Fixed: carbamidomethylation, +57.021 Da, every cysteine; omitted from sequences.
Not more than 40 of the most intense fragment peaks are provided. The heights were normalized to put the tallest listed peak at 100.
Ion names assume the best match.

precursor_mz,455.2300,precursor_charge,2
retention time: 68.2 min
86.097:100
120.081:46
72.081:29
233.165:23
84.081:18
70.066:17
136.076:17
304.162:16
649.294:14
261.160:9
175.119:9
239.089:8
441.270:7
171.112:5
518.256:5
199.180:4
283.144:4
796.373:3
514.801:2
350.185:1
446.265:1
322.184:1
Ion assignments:
- 175.119: y(1) +R
- 304.162: y(2) +E
- 518.256: y(4) +VD
- 649.294: y(5) +M
- 796.373: y(6) +F
- 261.160: b(2) +IF
- 233.165: a(2)
- 72.081: immonium V
- 86.097: immonium L/I
- 120.081: immonium F
Match: IFMVDER
Match confidence: 99%
Formula: C40H64N10O12S
Monoisotopic mass: 908.4426 Da
Error: +3.1 ppm
Backbone bonds with an ion: 5 of 6
Source protein: Putative 6-phosphogluconolactonase (Y57G11C.3, O18229)
Location: 80-86
Protein's organism: Caenorhabditis elegans
Neutral mass: 908.445 Da
Order not shown by the fragments: V4-D5

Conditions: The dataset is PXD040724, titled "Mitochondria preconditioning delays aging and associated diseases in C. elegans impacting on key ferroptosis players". The sample was obtained from Caenorhabditis elegans. Experimental condition: material: whole worms; extract: tryptic digest of worm lysate. Digest: trypsin. Run on Q Exactive.